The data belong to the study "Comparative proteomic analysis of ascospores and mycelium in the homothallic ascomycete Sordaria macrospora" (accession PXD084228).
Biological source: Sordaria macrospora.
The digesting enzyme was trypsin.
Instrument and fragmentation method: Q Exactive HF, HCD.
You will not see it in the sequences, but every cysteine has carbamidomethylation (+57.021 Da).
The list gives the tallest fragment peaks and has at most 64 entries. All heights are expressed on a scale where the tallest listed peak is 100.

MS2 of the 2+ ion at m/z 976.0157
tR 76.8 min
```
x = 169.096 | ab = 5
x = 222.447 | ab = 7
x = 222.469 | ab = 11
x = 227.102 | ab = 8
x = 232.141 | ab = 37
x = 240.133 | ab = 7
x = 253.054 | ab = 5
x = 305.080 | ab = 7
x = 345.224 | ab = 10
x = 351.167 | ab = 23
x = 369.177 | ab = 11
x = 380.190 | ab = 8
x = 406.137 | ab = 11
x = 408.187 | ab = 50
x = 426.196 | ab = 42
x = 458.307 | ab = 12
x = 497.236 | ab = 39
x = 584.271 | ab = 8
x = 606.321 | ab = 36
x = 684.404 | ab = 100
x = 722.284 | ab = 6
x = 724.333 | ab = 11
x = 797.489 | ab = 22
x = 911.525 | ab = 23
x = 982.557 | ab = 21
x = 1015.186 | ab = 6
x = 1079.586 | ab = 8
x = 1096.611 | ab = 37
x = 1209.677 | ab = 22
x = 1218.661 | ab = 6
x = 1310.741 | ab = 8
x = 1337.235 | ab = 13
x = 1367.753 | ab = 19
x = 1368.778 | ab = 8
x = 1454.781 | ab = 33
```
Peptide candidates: {"[Gln->pyro-Glu]-QGVTGASGTLNANLPELLGR": 0.99}
Molecular formula: C83H139N25O29; Precursor error: -0.1 ppm; Share of listed intensity explained: 81%; Bonds covered: 14 of 19; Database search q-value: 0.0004; Protein: Tryptophan synthase (SMACR_08139, A0A8S8ZDN7); Protein positions: 180-199; Precursor neutral mass: 1950.017 Da; Order taken from the database: Q1-T4, P15-E16, G19-R20
Marked peaks:
int. PE: 227.102
y2: 232.141
a3: 240.133
y3: 345.224
b4-18: 351.167
b4: 369.177
b5-18: 408.187
b5: 426.196
y4: 458.307
b6: 497.236
b7: 584.271
y6: 684.404
b9-18: 724.333
y7: 797.489
y8: 911.525
y9: 982.557
y10-17: 1079.586
y10: 1096.611
y11: 1209.677
y12: 1310.741
y13: 1367.753
y14: 1454.781